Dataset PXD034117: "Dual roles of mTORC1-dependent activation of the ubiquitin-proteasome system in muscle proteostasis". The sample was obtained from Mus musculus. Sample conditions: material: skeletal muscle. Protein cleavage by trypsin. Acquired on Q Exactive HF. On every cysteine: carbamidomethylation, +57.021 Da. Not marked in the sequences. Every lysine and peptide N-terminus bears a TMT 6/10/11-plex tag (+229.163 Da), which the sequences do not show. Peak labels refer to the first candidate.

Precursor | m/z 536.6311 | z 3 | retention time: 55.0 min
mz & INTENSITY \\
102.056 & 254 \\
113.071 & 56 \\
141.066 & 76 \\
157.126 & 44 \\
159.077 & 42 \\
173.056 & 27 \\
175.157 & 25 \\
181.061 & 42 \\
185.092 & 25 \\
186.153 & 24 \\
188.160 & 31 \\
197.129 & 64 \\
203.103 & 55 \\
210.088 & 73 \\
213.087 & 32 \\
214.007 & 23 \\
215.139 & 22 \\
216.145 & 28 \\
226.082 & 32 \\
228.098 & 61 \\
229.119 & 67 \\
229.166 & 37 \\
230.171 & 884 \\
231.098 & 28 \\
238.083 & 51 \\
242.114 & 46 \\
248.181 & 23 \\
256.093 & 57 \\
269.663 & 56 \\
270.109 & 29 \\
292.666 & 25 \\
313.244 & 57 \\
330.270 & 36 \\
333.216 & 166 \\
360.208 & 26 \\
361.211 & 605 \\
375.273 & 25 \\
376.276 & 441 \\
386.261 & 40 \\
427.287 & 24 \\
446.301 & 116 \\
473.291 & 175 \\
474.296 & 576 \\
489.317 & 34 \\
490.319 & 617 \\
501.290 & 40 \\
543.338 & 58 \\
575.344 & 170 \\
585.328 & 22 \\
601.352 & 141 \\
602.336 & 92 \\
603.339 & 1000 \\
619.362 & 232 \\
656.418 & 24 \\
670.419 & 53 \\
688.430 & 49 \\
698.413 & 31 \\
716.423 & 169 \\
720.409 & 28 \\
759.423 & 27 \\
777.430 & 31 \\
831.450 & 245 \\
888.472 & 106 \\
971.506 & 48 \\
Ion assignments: {"y1": 376.276, "y2": 490.319, "y3": 619.362, "y4": 720.409, "y5": 777.430, "b1": 361.211, "b2": 474.296, "b3": 603.339, "b4": 716.423, "b5": 831.450, "b6": 888.472, "y2-17": 473.291, "y3-18": 601.352, "y3-17": 602.336, "y5-18": 759.423, "b3-18": 585.328, "b4-18": 698.413, "b7-18": 971.506, "a1": 333.216, "a2": 446.301, "a3": 575.344, "a4": 688.430, "int GT-18": 141.066, "int GT": 159.077, "int DG": 173.056, "int TE-28": 203.103, "int TE-18": 213.087, "int LD": 229.119, "int TE": 231.098, "imm E": 102.056, "tag ion": 230.171}
Top hit: MIELDGTENK
Conf.: 0.98
Molecular formula: C63[13C]8H120N14[15N]2O23S | Monoisotopic mass: 1606.8642 Da | Precursor error: +4.5 ppm | Matched intensity: 84% | Bonds covered: 9 of 9 | Neutral mass: 1606.871 Da | Cleavage: one end was not made by the enzyme | Residues whose order the peaks leave open: none